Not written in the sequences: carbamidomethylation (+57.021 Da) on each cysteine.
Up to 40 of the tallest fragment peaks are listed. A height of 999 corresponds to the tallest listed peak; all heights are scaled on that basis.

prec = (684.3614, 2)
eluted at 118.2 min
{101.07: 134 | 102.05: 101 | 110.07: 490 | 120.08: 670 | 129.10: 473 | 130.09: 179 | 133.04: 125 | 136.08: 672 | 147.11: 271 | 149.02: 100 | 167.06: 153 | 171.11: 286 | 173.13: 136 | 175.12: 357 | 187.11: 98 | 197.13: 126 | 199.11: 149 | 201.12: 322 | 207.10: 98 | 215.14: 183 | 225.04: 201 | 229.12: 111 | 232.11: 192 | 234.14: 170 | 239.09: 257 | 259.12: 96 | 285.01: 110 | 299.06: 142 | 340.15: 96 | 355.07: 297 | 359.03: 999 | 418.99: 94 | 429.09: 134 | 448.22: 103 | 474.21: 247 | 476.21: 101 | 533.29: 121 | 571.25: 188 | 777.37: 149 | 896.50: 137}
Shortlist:
1. PTGGYFLVADISK - 75%
Ion assignments:
m/z 120.08: imm(F)
m/z 129.10: y1-H2O
m/z 130.09: y1-NH3
m/z 136.08: imm(Y)
m/z 147.11: y1
m/z 171.11: a2
m/z 199.11: b2
m/z 234.14: y2
m/z 448.22: a5
m/z 476.21: b5
m/z 533.29: y5

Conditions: The sample was taken from Schistosoma mansoni. Sample details: material: male posterior third (back end); time: adult, 45 days after mouse infection; sex: male. The sample was digested using trypsin.